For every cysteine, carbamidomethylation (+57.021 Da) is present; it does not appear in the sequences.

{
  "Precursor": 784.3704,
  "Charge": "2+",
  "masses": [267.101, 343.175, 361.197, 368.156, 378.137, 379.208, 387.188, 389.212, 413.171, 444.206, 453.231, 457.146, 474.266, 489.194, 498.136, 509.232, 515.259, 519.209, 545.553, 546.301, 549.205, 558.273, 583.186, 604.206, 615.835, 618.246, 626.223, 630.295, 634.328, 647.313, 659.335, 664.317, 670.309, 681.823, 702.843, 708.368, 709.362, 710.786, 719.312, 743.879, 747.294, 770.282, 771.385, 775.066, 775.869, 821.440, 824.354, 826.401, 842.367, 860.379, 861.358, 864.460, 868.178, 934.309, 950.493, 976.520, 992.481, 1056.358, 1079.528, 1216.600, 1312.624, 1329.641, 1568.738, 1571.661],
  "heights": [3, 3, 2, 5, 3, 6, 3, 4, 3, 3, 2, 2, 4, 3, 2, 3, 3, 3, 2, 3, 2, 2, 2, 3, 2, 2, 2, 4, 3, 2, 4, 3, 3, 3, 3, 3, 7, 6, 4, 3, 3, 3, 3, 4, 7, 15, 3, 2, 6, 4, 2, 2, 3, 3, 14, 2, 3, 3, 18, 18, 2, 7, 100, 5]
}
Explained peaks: y4 474.266, y6 +YA 708.368, y7 +I 821.440, y8 +E 950.493, y9 +E 1079.528, y10 +H 1216.600, y11^2 +T 659.335, y12^2 +S 702.843, b5 618.246, b6 +E 747.294, b7 +I 860.379, b7-18 842.367, p-17^2 775.869, int. THE 368.156, int. HEEI 509.232
Best hit: YSTHEEIYAAIDR
Estimated probability: 99%
Precursor error: -3.3 ppm
Share of listed intensity explained: 30%
Backbone bonds with an ion: 8 of 12
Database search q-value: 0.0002
From protein: Collagen alpha-5(VI) chain (Col6a5, A6H584)
Location: 717-729
Protein's organism: Mus musculus
Order taken from the database: Y8-A9, A10-R13

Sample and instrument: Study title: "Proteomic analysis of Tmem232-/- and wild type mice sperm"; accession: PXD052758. The sample was sourced from Mus musculus. Sample conditions: material: sperm from caudal epididymis; time: 8 weeks old; multiplexed genotypes: Tmem232 knockout and wild type. The proteins had been digested by trypsin. Run on timsTOF Pro. These are deconvoluted peaks, so an ion of higher charge, the precursor included, can appear at its 1+ m/z.